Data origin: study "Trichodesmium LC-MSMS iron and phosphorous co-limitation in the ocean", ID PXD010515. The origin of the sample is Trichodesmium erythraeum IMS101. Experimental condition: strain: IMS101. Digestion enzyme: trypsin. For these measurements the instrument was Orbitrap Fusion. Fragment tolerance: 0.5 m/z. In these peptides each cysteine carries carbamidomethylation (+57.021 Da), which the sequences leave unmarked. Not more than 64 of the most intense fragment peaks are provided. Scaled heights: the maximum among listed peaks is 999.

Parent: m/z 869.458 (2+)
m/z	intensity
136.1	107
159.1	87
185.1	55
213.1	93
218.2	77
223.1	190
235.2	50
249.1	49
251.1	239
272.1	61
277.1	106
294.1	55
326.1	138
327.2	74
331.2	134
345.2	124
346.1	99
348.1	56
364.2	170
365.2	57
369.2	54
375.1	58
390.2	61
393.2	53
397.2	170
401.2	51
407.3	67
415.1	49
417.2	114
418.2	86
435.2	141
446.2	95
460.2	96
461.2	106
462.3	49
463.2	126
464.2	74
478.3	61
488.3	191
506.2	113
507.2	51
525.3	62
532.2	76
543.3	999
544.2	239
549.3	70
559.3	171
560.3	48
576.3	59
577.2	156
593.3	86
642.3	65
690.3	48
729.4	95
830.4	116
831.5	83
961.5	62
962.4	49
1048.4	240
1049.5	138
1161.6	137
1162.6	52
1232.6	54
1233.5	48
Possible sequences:
1. SYLAAAISMTSVPDLAK - 99%
PTMs: none
Calculated monoisotopic mass: 1736.9019 Da
Backbone bonds with an ion: 14 of 16
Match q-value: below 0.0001
Species: Trichodesmium erythraeum
Measured neutral mass: 1736.901 Da
Fragment ions:
543.3  y5
1048.4  y10
251.1  b2
544.2  y5 isotope
488.3  b5-18
223.1  a2
559.3  b6-18
364.2  b3
577.2  b6
435.2  b4
1049.5  y10 isotope
1161.6  y11
331.2  y3
830.4  y8
417.2  b4-18
506.2  b5
136.1  Imm-Y
446.2  y4
729.4  y7
218.2  y2
549.3  a6
407.3  a4
642.3  y6
961.5  y9
525.3  y5-18
478.3  a5
365.2  b3 isotope
1232.6  y12
1162.6  y11 isotope
507.2  b5 isotope
962.4  y9 isotope
690.3  b7
1233.5  y12 isotope